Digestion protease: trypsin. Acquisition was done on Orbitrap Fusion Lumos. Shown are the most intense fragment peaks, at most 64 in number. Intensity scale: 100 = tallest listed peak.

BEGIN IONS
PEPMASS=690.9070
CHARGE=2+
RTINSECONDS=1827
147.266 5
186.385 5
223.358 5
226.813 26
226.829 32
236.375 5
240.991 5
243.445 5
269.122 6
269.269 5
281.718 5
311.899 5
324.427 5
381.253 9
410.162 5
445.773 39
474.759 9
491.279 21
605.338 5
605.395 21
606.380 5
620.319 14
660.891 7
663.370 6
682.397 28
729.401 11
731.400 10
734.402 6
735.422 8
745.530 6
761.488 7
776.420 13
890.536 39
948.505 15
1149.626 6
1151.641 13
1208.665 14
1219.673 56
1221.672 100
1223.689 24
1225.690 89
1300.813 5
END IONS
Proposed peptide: [+304.2071]-ADERPGK[+304.2071]
P(correct): 70%
Other possibilities: n/a
Measured neutral mass: 1379.799 Da
Annotation: 381.253 = y4 2+ | 445.773 = y5 2+ | 491.279 = b2 | 605.395 = y3 | 620.319 = b3 | 682.397 = precursor-NH3 2+ | 761.488 = y4 | 776.420 = b4 | 890.536 = y5